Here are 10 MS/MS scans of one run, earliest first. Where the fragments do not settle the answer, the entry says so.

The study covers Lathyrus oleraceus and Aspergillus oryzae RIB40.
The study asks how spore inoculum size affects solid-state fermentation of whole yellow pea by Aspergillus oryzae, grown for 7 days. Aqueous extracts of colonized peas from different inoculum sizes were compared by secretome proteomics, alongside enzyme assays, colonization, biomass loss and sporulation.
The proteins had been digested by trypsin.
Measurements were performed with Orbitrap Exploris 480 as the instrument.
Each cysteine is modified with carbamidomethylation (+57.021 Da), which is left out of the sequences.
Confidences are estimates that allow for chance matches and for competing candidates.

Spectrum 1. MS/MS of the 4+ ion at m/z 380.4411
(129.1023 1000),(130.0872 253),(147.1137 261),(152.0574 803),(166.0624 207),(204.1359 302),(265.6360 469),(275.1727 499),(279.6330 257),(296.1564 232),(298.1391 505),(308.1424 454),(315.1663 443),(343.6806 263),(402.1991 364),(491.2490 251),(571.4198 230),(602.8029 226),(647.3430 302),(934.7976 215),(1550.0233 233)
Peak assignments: y1 = 147.1137; y2 = 204.1359; y3 = 275.1727; y5 = 491.2490; y7 = 647.3430; y11++ = 602.8029; y11+++ = 402.1991; b3 = 315.1663; y1-H2O = 129.1023; y1-NH3 = 130.0872; b3-NH3 = 298.1391
First choice: KADPHWHGVSEAGK (0.90)
Mass error: -1.5 ppm; Bonds covered: 6 of 13

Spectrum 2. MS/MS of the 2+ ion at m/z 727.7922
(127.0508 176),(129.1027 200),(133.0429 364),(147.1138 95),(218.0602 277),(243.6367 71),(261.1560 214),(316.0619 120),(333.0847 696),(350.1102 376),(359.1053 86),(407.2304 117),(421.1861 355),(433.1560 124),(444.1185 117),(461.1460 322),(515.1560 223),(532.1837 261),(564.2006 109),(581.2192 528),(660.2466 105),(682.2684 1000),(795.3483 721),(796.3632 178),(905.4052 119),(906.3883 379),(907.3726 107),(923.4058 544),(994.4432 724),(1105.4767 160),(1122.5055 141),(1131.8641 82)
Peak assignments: y1 = 147.1138; y2 = 261.1560; y3 = 421.1861; y4 = 581.2192; y5 = 682.2684; y6 = 795.3483; y7 = 923.4058; y8 = 994.4432; y9 = 1122.5055; b2 = 218.0602; b3 = 333.0847; b4 = 461.1460; b5 = 532.1837; b6 = 660.2466; y1-H2O = 129.1027; y4-NH3 = 564.2006; y7-H2O = 905.4052; y7-NH3 = 906.3883; y9-NH3 = 1105.4767; b4-NH3 = 444.1185; b5-NH3 = 515.1560; a1 = 133.0429
First choice: CGDQAQLTCCNK (0.99)
Mass error: -3.4 ppm; Bonds covered: 10 of 11

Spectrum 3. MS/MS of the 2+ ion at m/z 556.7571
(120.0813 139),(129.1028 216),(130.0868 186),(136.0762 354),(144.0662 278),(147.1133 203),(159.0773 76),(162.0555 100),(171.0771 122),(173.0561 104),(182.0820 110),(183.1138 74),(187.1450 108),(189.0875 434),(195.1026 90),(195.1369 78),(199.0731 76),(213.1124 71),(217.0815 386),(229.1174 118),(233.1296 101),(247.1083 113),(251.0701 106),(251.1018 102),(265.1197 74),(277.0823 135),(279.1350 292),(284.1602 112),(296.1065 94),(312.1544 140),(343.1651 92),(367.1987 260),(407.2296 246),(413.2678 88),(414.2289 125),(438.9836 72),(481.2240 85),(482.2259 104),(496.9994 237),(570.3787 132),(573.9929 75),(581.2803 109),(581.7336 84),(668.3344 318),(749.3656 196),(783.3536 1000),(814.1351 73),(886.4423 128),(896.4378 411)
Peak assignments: y1 = 147.1133; y3 = 367.1987; y4 = 482.2259; y7 = 783.3536; y8 = 896.4378; b2 = 217.0815; y1-H2O = 129.1028; y1-NH3 = 130.0868; b2-H2O = 199.0731; b3-H2O = 312.1544; a2 = 189.0875; internal DG = 173.0561; internal ID = 229.1174; immonium Y = 136.0762
First choice: DTIDSVDGYK (0.99)
Mass error: -3.3 ppm; Bonds covered: 5 of 9

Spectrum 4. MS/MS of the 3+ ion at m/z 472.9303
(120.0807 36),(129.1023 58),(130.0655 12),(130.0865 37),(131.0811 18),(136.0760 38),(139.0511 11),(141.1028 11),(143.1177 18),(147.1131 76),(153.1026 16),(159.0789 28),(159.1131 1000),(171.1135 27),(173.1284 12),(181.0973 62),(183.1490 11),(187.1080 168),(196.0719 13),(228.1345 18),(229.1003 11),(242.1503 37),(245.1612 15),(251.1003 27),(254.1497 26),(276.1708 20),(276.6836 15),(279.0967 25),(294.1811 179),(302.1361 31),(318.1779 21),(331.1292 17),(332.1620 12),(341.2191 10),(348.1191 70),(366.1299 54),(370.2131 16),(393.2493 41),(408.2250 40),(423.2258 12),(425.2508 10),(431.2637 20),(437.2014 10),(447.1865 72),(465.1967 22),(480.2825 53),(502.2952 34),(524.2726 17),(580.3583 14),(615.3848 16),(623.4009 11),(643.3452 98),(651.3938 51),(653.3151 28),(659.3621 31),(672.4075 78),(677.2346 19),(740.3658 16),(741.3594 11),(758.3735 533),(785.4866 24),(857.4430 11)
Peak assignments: y1 = 147.1131; y3 = 423.2258; y4 = 524.2726; y5 = 653.3151; y11++ = 659.3621; b5 = 580.3583; b6 = 651.3938; y1-H2O = 129.1023; y1-NH3 = 130.0865; a6 = 623.4009; immonium F = 120.0807
First choice: VNRPLAIETFEK (0.80) / VNRPLAIETEFK (0.05)
These differ by one swap of neighbours.
Likely also present: GTLGLALGNK/2 at m/z 472.28, with y3 = 318.1779; y4 = 431.2637; y5 = 502.2952; y6 = 615.3848; y7 = 672.4075; y8 = 785.4866

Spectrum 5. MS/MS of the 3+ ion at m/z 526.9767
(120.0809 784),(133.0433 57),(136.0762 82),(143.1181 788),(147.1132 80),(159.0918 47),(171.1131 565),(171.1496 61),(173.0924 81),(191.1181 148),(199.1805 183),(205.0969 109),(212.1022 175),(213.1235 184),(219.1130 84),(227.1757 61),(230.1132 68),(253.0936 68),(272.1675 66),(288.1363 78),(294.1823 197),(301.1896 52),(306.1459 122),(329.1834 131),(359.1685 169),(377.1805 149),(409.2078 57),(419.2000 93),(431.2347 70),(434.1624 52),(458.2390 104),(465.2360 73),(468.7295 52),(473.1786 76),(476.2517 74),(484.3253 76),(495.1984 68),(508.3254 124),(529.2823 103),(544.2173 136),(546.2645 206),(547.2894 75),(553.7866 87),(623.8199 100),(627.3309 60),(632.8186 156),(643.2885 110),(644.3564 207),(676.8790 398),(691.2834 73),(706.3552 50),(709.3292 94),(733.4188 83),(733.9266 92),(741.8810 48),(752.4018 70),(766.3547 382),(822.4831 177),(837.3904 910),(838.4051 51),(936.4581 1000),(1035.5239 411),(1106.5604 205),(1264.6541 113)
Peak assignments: y2 = 272.1675; y4 = 484.3253; y5 = 644.3564; y11++ = 676.8790; y12++ = 733.4188; b2 = 227.1757; b7 = 822.4831; a2 = 199.1805; immonium C(cam) = 133.0433; y12++ iso1 = 733.9266
First choice: LIVRPNEICVIPR (0.90)
Mass error: +0.4 ppm; Bonds covered: 6 of 12

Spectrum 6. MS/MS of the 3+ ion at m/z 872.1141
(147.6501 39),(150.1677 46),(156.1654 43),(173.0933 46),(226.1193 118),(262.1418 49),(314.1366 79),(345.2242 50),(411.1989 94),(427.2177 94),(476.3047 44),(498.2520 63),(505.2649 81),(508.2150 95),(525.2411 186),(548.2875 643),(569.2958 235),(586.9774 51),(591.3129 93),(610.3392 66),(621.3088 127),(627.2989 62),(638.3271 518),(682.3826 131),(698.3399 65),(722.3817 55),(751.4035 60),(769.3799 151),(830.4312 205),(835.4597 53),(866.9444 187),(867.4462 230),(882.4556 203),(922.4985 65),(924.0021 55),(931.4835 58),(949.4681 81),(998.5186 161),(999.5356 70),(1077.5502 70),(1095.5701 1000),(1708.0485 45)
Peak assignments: y2 = 262.1418; y5 = 505.2649; y8 = 830.4312; y10 = 998.5186; y11 = 1095.5701; y11++ = 548.2875; y17++ = 866.9444; b6 = 627.2989; b7 = 698.3399; b8 = 769.3799; b9 = 882.4556; y11-H2O = 1077.5502; a2 = 173.0933; internal PQ = 226.1193; internal EPS = 314.1366; internal PQGQ = 411.1989; internal PSEL = 427.2177; internal PQGQN = 525.2411; internal PSELAA = 569.2958; internal PPAPID = 591.3129; internal PQGQNL = 638.3271; y17++ iso1 = 867.4462
First choice: AEPSELAAIPQGQNLPPAPIDGSVDK (0.90)
Mass error: -3.1 ppm; Bonds covered: 9 of 25

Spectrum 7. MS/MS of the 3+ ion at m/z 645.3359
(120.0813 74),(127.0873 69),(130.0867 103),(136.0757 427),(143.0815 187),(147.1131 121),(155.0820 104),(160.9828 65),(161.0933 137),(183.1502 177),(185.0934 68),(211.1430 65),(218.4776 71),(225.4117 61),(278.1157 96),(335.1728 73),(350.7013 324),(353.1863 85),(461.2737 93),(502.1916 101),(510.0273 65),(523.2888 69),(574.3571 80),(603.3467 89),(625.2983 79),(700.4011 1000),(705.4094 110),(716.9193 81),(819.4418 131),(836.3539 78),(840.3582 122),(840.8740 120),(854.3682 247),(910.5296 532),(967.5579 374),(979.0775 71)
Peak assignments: y5 = 603.3467; y6 = 700.4011; y6++ = 350.7013; y8 = 910.5296; y9 = 967.5579; y14++ = 716.9193; b5 = 502.1916; b9 = 854.3682; b9-H2O = 836.3539; internal GP-CO = 127.0873; internal GP = 155.0820; internal PL-CO = 183.1502; internal SP = 185.0934; internal PL = 211.1430; internal PPSALG = 523.2888
First choice: NGDQSPPSALGPLPSVIER (0.90)
Mass error: -2.4 ppm; Bonds covered: 6 of 18

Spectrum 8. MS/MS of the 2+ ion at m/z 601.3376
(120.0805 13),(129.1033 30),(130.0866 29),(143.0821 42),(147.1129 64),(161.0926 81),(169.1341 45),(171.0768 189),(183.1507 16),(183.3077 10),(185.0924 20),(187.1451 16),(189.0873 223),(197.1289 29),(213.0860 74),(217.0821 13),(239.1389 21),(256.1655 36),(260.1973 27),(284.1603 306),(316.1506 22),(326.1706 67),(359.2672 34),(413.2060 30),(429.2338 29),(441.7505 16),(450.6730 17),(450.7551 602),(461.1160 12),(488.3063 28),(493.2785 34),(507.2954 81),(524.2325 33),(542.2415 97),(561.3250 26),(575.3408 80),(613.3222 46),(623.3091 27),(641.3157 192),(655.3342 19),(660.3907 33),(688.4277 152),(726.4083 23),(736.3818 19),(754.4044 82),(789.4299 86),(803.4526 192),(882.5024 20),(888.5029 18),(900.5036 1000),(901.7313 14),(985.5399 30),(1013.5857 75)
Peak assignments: y1 = 147.1129; y2 = 260.1973; y3 = 359.2672; y4 = 488.3063; y5 = 575.3408; y6 = 688.4277; y7 = 803.4526; y8 = 900.5036; y8++ = 450.7551; y9 = 1013.5857; y9++ = 507.2954; b2 = 189.0873; y1-H2O = 129.1033; y1-NH3 = 130.0866; y8-H2O = 882.5024; y8-H2O++ = 441.7505; b2-H2O = 171.0768; b3-H2O = 284.1603; a2 = 161.0926; internal PD-CO = 185.0924; internal PD = 213.0860; internal DLS = 316.1506; internal LPD = 326.1706; internal LSEV = 429.2338
First choice: STLPDLSEVIK (0.99)
Mass error: +0.4 ppm; Bonds covered: 9 of 10
Likely also present: TDPVEVMAALR/2 at m/z 601.31, with b2 = 217.0821; b4 = 413.2060; b6 = 641.3157; y6 = 660.3907; y7 = 789.4299; y8 = 888.5029

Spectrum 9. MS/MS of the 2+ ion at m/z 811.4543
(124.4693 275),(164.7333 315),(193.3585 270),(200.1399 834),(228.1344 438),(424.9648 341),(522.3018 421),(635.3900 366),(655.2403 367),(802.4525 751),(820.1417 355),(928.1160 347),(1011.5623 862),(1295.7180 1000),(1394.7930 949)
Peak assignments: y4 = 522.3018; y5 = 635.3900; y8 = 1011.5623; y11 = 1295.7180; y12 = 1394.7930; b2 = 228.1344; a2 = 200.1399; p-H2O++ = 802.4525
First choice: QVVNGINYVIFVTR (0.90)
Mass error: -2.9 ppm; Bonds covered: 5 of 13

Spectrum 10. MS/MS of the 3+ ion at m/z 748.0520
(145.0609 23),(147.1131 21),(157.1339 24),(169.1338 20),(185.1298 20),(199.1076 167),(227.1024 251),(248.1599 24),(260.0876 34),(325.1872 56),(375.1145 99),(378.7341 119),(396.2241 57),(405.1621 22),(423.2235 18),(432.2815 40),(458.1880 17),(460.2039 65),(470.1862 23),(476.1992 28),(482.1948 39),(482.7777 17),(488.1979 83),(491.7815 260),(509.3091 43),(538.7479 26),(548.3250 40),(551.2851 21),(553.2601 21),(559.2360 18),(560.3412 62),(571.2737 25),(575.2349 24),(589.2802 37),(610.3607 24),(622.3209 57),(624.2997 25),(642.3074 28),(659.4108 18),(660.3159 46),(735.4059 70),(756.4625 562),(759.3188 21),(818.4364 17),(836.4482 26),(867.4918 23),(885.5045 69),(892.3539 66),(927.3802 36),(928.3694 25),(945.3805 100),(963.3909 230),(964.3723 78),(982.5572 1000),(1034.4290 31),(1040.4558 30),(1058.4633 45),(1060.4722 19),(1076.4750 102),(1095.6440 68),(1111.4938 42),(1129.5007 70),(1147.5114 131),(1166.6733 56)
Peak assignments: y1 = 147.1131; y2 = 248.1599; y4 = 432.2815; y5 = 560.3412; y6 = 659.4108; y7 = 756.4625; y7++ = 378.7341; y8 = 885.5045; y9 = 982.5572; y9++ = 491.7815; y10 = 1095.6440; y10++ = 548.3250; y11 = 1166.6733; b2 = 145.0609; b3 = 260.0876; b4 = 375.1145; b5 = 488.1979; b6 = 575.2349; b9 = 892.3539; b10 = 963.3909; b11 = 1076.4750; b12 = 1147.5114; y8-H2O = 867.4918; y9-H2O++ = 482.7777; b5-H2O = 470.1862; b8-H2O = 759.3188; b10-H2O = 945.3805; b11-H2O = 1058.4633; b12-H2O = 1129.5007; a5 = 460.2039; internal AL-CO = 157.1339; internal AL = 185.1298; internal PE-CO = 199.1076; internal PE = 227.1024; internal PVQ = 325.1872; internal PVQA = 396.2241; internal STTD = 405.1621; internal PEPV = 423.2235; internal PVQAL = 509.3091; internal PEPVQ = 551.2851; internal PVQALT = 610.3607; internal PEPVQA = 622.3209
First choice: SGDDISTTDALALPEPVQALTK (0.99)
Mass error: -1.5 ppm; Bonds covered: 17 of 21